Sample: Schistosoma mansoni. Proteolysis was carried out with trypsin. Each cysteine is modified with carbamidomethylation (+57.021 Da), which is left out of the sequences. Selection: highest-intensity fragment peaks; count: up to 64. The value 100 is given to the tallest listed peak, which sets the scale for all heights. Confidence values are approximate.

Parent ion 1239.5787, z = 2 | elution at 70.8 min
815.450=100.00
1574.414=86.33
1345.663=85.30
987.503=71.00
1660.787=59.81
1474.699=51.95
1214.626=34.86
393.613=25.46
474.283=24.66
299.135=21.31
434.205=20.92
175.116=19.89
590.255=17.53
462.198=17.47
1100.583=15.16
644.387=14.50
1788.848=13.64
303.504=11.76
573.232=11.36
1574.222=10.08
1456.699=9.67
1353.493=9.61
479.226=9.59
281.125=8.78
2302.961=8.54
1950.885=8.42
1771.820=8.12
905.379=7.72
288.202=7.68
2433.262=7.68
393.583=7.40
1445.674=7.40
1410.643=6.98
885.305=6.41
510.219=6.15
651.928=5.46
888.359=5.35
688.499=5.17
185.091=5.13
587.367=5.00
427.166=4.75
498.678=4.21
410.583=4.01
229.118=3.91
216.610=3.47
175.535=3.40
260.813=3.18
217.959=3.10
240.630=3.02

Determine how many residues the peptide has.
21 residues.

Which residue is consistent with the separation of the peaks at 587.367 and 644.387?
The residue matching the gap of 57.020 is glycine (G), residue mass 57.021.

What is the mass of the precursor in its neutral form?
Neutral mass = 2 × (m/z − 1.00728) = 2477.143 Da.

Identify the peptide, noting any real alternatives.
VEPSNYQWEMNLGDGNGIWIR
Confidence: very high, 99%

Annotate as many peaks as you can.
175.116 (y1) | 185.091 (internal-PS) | 229.118 (b2) | 281.125 (internal-PSN-H2O) | 288.202 (y2) | 299.135 (internal-PSN) | 462.198 (internal-PSNY) | 474.283 (y3) | 510.219 (b5-NH3) | 587.367 (y4) | 590.255 (internal-PSNYQ) | 644.387 (y5) | 815.450 (y7) | 987.503 (y9) | 1100.583 (y10) | 1214.626 (y11) | 1345.663 (y12) | 1456.699 (y13-H2O) | 1474.699 (y13) | 1660.787 (y14) | 1771.820 (y15-NH3) | 1788.848 (y15)

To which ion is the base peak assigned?
m/z 815.450 is labelled y7, which refers to the last 7 residues (GNGIWIR), charge 1+.

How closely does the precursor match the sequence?
The m/z should be 1239.5790 in theory, so the error is -0.2 ppm.

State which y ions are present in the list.
y1, y2, y3, y4, y5, y7, y9, y10, y11, y12, y13, y14 and y15.